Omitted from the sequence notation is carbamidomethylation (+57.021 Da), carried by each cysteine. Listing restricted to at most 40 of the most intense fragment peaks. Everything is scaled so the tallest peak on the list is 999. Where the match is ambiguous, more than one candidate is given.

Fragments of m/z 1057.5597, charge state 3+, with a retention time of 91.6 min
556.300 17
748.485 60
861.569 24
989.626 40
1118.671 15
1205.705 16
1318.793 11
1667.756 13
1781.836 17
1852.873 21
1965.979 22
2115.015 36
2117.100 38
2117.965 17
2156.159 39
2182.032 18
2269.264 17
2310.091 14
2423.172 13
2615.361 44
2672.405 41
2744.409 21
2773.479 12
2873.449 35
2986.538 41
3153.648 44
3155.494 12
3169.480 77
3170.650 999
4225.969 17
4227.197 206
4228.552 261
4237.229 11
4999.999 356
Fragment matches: 556.300 is b5; 748.485 is y6; 861.569 is y7; 989.626 is y9; 1118.671 is y10; 1205.705 is y11; 1318.793 is y12; 1781.836 is b17; 1852.873 is b18; 1965.979 is b19; 2156.159 is y20; 2182.032 is b21; 2269.264 is y21; 2310.091 is b23; 2423.172 is b24; 2615.361 is y25; 2744.409 is y26; 2873.449 is y27; 2986.538 is y28; 3170.650 is precursor
Leading candidate: AIIEEGSSDIAAHMQDLALSEGALPIHLLR
Est. probability: 90%
Calculated monoisotopic mass: 3169.6441 Da | Bonds covered: 13 of 29 | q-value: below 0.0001 | Measured neutral mass: 3169.657 Da

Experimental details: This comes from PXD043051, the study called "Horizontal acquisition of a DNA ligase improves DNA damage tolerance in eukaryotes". The sample comes from Adineta vaga. Enzyme used for proteolysis: trypsin. Acquired on timsTOF Pro.